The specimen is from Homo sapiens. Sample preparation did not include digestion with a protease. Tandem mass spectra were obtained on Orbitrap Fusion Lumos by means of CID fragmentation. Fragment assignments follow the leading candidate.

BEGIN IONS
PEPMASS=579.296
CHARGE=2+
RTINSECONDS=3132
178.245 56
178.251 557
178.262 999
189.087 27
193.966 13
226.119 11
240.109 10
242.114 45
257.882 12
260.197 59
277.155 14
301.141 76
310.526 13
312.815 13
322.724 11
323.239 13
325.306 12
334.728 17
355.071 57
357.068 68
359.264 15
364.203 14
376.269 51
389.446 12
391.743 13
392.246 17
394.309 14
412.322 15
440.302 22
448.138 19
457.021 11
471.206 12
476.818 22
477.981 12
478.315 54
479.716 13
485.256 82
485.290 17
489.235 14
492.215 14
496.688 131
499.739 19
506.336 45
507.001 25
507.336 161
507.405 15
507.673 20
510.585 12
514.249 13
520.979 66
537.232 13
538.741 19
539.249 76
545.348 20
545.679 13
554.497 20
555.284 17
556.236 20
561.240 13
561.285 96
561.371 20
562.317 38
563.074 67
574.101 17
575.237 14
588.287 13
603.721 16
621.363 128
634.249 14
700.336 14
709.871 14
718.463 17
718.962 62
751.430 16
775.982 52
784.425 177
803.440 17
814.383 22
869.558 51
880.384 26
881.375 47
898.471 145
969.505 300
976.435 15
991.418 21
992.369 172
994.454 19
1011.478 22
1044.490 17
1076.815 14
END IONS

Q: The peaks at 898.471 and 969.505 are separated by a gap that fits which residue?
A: Taking the difference yields 71.034, in agreement with alanine (A), residue mass 71.037.

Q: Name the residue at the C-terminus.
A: Lysine, symbol K.

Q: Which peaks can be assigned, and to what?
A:
y2 +LK 260.197
y3 +V 359.264
y4 +F 506.336
y5 +D 621.363
y6 +Y 784.425
y7 +N 898.471
y8 +A 969.505
y8++ 485.256
b2 +ST 189.087
b5 +ANY 537.232
b9 1011.478
b3-H2O 242.114
b6-H2O 634.249
b8-H2O 880.384
b8-NH3 881.375
b9-NH3 994.454

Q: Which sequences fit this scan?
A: STANYDFVLK
Estimated probability: 0.99

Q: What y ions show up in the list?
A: y2, y3, y4, y5, y6, y7 and y8.

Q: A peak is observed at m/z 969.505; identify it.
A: The ion observed at m/z 969.505 is y8. It represents the last 8 residues (ANYDFVLK), charge 1+.

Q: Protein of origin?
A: Ral guanine nucleotide dissociation stimulator (RALGDS, Q12967), residues 872 to 881.